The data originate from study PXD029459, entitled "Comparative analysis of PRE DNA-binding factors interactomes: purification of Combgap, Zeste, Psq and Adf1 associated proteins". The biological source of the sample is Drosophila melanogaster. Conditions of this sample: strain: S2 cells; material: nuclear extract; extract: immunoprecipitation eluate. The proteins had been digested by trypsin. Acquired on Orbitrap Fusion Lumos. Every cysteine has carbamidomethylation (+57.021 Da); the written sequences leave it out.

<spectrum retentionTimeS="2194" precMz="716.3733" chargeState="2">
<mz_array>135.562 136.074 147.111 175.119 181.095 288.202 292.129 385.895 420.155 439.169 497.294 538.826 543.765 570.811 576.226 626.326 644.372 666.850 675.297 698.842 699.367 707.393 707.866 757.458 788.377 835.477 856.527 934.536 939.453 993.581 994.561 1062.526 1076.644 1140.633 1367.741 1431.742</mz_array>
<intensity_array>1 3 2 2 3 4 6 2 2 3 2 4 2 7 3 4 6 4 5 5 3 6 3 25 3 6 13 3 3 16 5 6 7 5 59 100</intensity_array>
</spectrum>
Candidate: YQM(ox)HVLLNELR
Estimated confidence: 99%
Mods: oxidation on M3 | Chemical formula: C63H102N18O18S | Monoisotopic mass: 1430.7340 Da | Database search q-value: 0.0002 | Precursor neutral mass: 1430.732 Da | Order not shown by the fragments: Y1-Q2, L7-E9
Peak annotations: 136.074 is Imm-Y, 175.119 is y1, 288.202 is y2, 292.129 is b2, 439.169 is b3, 497.294 is y8++, 570.811 is y9++, 576.226 is b4, 626.326 is y10-NH3++, 644.372 is y5, 675.297 is b5, 707.866 is precursor-NH3++, 757.458 is y6, 788.377 is b6, 856.527 is y7, 993.581 is y8, 1140.633 is y9, 1431.742 is precursor